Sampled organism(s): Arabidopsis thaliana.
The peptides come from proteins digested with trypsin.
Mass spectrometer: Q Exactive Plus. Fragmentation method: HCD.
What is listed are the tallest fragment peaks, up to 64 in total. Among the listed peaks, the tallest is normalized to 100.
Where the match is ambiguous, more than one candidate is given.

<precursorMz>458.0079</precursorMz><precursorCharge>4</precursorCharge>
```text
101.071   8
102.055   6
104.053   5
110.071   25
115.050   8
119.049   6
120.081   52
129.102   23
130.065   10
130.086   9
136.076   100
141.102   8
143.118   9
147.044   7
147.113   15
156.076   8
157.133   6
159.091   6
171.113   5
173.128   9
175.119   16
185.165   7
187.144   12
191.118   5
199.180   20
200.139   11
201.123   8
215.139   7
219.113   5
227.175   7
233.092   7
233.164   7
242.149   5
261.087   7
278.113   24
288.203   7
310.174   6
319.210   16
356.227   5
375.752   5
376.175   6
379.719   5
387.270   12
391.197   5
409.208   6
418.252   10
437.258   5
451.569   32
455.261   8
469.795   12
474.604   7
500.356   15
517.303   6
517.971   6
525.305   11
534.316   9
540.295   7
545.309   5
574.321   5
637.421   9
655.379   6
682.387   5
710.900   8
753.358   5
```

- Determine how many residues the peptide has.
  The peptide has 14 residues.

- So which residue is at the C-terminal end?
  Arginine, written R.

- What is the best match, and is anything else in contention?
  - YDIQK[+114.0429]ESTLHLVLR: 90%

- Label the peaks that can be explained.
  101.071 (immonium Q), 102.055 (immonium E), 110.071 (immonium H), 136.076 (immonium Y), 175.119 (y1), 261.087 (b2-H2O), 288.203 (y2), 319.210 (y5++), 375.752 (y6++), 387.270 (y3), 437.258 (y10+++), 469.795 (y8++), 500.356 (y4), 525.305 (y9-H2O++), 534.316 (y9++), 637.421 (y5), 655.379 (y10++), 710.900 (y11-NH3++)

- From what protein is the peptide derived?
  UBQ9 (AXX17_At5g34780, A0A178UDC6), residues 290 to 303 (not unique: other genes encoding it, 1).

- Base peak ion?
  The peak at m/z 136.076 is assigned to immonium Y, which represents the immonium ion of tyrosine.

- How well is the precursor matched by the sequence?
  Calc. m/z 458.0034, error +9.9 ppm.